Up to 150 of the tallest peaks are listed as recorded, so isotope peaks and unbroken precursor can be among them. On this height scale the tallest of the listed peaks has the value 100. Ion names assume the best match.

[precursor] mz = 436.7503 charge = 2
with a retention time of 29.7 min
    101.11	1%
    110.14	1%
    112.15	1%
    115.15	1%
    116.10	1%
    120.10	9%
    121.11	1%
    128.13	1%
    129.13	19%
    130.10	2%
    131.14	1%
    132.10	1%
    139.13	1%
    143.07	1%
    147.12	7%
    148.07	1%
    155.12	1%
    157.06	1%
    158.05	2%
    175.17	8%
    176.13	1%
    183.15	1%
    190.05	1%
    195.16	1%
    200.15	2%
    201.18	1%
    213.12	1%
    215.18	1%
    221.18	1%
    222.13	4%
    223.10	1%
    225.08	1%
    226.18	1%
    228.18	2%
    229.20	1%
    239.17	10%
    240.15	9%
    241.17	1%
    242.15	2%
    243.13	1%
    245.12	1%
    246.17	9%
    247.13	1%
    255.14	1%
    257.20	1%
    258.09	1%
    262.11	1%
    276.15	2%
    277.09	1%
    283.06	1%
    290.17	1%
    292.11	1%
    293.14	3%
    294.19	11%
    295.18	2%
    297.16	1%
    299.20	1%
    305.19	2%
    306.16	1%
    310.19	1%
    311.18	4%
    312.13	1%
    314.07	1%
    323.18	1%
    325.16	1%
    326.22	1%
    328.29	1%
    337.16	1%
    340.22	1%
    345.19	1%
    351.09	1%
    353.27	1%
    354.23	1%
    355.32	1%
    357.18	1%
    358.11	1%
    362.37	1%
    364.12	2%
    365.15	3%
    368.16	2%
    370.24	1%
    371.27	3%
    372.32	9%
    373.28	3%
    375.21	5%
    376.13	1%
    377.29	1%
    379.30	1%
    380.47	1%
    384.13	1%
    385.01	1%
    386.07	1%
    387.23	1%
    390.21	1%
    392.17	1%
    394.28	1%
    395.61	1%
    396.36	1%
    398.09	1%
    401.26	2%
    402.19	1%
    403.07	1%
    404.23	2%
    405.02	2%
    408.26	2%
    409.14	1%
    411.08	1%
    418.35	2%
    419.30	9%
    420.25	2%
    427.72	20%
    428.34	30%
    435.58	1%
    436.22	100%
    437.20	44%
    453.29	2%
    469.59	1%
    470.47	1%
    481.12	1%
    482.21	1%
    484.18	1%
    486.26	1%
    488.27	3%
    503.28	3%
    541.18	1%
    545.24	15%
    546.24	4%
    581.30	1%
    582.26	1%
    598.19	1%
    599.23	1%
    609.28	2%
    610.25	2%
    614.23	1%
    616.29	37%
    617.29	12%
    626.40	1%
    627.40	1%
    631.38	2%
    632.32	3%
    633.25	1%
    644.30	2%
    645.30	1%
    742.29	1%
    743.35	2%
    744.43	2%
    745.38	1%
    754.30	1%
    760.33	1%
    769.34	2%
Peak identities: 175.17 is y1, 246.17 is y2, 375.21 is y3, 488.27 is y4, 545.24 is y5, 616.29 is y6, 328.29 is b3, 627.40 is b6, 158.05 is y1-NH3, 228.18 is y2-H2O, 239.17 is b2-H2O, 310.19 is b3-H2O, 311.18 is b3-NH3, 368.16 is b4-NH3, 101.11 is a1, 427.72 is precursor-H2O++, 376.13 is y3 iso1, 546.24 is y5 iso1, 617.29 is y6 iso1
Peptide: QKAGLEAR
Confidence in the match: firm
Chemical formula: C36H65N13O12; Calculated mass: 871.4876 Da; Mass error: -1.7 ppm; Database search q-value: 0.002; From protein: F-box only protein 21 (Fbxo21, Q8VDH1); Protein positions: 104-111; Protein's organism: Mus musculus; Precursor neutral mass: 871.486 Da; Residues the ladder does not order: Q1-K2

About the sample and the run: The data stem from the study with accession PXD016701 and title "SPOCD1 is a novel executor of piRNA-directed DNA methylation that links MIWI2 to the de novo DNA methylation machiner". Species of origin: Mus musculus. The sample: material: foetal testis; time: embryonic day 16.5; genotype: Spocd1 HA-tagged (Spocd1HA/+); treatment: benzonase; extract: anti-HA immunoprecipitation. The protease here was trypsin. Measured on Orbitrap Fusion Lumos (HCD). Fragment tolerance: 0.5 m/z.